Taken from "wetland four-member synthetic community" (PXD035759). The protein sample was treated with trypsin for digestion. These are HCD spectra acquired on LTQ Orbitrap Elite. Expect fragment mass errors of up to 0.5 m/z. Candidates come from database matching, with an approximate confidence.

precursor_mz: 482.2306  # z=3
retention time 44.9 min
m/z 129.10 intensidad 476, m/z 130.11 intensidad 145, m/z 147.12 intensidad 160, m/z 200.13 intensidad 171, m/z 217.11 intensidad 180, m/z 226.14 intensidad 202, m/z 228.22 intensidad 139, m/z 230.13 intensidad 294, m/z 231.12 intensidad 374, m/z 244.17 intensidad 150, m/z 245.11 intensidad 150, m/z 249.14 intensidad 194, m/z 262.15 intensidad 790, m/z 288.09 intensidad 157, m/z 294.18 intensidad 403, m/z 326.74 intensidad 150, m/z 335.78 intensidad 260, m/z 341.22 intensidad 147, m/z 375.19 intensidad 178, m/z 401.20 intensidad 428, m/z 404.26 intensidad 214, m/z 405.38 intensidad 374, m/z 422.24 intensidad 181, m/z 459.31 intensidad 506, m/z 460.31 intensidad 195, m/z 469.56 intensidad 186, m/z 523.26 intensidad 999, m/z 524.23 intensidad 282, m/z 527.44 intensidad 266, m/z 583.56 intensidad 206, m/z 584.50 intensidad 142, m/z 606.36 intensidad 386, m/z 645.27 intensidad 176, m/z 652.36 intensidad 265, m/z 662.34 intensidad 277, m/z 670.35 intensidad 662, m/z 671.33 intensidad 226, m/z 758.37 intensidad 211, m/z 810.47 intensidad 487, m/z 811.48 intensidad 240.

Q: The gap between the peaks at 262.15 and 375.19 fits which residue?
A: Peak-to-peak difference 113.04; matches leucine or isoleucine (L/I), residue mass 113.08.

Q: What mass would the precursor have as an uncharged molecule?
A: 1443.670 Da, i.e. (m/z − 1.00728) × 3.

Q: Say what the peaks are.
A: y1 +K 147.12; y2 +M(+15.99) 294.18; y3 +Q 422.24; y4 +T 523.26; y5 +F 670.35; y5^2 335.78; b2 +FN 262.15; b3 +I 375.19; b6 +GDD 662.34; y1-H2O 129.10; y5-H2O 652.36; b2-H2O 244.17; b2-NH3 245.11; b7-NH3 758.37; y3-H2O or a4 404.26; y4 isotope 524.23; y5 isotope 671.33

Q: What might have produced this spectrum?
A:
1. FNIGDDLFTQM(+15.99)K (0.99)

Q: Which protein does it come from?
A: Glucanase (Ccel_0732, B8I7V4, Ruminiclostridium cellulolyticum), residues 305 to 316.

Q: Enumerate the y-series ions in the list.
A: y1, y2, y3, y4 and y5.

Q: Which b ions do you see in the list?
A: b2, b3 and b6.